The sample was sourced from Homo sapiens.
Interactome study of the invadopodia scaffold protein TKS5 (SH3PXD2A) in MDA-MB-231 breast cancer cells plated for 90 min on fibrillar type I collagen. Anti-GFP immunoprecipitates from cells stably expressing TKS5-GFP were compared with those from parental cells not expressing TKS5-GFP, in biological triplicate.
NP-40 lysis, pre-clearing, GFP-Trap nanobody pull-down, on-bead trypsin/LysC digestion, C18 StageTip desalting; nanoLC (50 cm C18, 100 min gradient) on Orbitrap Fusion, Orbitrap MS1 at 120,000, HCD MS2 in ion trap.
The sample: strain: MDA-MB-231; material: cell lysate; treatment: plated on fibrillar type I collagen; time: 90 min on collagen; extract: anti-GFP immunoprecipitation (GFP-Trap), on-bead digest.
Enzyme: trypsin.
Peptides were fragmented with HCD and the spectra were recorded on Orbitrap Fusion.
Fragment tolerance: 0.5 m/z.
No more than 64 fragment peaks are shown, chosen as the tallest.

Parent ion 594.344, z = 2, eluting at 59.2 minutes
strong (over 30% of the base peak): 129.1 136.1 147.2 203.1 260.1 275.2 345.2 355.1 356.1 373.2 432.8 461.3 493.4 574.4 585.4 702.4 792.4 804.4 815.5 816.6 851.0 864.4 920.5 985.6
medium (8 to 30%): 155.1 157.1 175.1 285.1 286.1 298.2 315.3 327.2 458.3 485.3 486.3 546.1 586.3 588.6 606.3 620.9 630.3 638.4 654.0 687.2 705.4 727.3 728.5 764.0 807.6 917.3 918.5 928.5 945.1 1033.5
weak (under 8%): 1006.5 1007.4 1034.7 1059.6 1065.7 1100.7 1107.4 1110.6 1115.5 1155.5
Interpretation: SDGLLQLWKK
Confidence: high, 99%
Could also be: none
Theoretical neutral mass: 1186.6710 Da
Share of listed intensity explained: 49%
Bonds covered: 9 of 9
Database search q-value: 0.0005
From protein: Pleckstrin homology-like domain family A member 1 (PHLDA1, Q8WV24)
Residues: 160-169
Precursor neutral mass: 1186.673 Da
Stretches of unproven order: none
Fragment annotation: 129.1 y1-18 | 147.2 y1 | 175.1 a2 | 203.1 b2 | 260.1 b3 | 275.2 y2 | 345.2 a4 | 355.1 b4-18 | 373.2 b4 | 458.3 a5 | 461.3 y3 | 486.3 b5 | 493.4 y8(2+) | 574.4 y4 | 585.4 prec-18(2+) | 702.4 y5 | 727.3 b7 | 815.5 y6 | 816.6 y6 iso1 | 928.5 y7 | 985.6 y8 | 1100.7 y9